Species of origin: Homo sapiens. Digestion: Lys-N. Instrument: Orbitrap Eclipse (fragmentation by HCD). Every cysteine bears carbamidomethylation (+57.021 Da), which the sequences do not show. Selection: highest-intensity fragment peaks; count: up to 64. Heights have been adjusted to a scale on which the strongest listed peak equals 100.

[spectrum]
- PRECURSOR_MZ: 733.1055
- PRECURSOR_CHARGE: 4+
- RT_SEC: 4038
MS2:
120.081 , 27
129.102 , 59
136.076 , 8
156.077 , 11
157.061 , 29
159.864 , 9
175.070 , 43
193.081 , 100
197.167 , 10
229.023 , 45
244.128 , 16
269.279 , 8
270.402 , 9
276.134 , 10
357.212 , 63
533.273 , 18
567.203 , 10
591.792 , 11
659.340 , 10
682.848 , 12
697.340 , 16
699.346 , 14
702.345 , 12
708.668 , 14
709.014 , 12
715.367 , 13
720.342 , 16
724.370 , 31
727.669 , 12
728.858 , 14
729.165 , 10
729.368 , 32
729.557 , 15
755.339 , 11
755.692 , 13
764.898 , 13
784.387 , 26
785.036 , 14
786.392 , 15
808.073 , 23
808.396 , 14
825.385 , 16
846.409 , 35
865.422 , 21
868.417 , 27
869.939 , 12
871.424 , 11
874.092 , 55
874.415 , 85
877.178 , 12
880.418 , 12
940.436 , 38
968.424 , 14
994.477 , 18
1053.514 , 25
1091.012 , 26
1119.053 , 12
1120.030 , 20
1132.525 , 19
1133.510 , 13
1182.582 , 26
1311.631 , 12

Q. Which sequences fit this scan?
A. KDIPNENELQFQIKECHLNADTVSS (very high)

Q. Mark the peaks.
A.
- y(2), 193.081
- b(3), 357.212
- y(2)-H2O, 175.070
- b(8), 940.436
- b(21)+++, 846.409
- imm F, 120.081
- b(19)+++, 784.387
- b(9), 1053.514
- b(20)+++, 808.073
- b(6), 697.340
- b(2), 244.128
- b(12)-NH3++, 720.342
- b(17)+++, 708.668
- b(12)++, 728.858
- b(18)++, 1119.053
- b(11)-NH3, 1311.631

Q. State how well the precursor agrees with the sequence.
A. m/z (calc) = 733.1054; error = +0.2 ppm.

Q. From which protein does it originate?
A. AP-2 complex subunit beta (AP2B1, P63010), residues 842 to 866.